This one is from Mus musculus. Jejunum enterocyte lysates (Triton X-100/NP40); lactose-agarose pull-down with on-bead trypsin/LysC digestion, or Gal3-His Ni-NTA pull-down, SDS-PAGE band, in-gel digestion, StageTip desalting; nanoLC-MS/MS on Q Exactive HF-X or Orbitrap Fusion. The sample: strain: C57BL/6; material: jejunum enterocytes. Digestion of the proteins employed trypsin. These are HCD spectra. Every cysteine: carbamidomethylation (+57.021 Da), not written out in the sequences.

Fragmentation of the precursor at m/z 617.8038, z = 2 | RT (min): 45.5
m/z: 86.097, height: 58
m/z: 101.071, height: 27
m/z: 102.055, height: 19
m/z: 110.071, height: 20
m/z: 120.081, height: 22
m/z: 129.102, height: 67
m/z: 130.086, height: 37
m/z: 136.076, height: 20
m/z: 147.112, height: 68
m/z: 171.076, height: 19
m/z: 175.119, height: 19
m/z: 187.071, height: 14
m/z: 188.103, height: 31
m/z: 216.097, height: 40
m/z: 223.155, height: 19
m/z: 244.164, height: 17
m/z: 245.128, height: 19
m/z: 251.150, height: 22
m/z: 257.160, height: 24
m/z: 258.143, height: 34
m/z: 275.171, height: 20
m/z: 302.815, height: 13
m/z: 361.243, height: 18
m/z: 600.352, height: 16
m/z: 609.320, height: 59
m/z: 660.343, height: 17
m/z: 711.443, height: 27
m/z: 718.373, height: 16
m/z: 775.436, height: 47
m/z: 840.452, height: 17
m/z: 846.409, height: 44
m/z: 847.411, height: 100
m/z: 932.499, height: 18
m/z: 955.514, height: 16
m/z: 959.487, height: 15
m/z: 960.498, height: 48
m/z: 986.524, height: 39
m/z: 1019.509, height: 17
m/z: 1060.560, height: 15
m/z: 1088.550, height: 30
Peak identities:
immonium L/I	86.097
immonium E	102.055
y1-H2O	129.102
y1-NH3	130.086
y1	147.112
a2	188.103
b2	216.097
y3	361.243
y7-CH4SO	711.443
y7	775.436
y9-CH4SO	955.514
y9	1019.509
Putative peptide: NTDEPM[Oxidation]GITLK
Probability correct: 90%
Runners-up: none found
Elemental formula: C51H87N13O20S | Mass error: +1.6 ppm | Backbone bonds with an ion: 4 of 10 | Protein: Peripheral plasma membrane protein CASK (Cask, O70589) | Residues: 496-506 | Taxon: Mus musculus | Precursor neutral mass: 1233.593 Da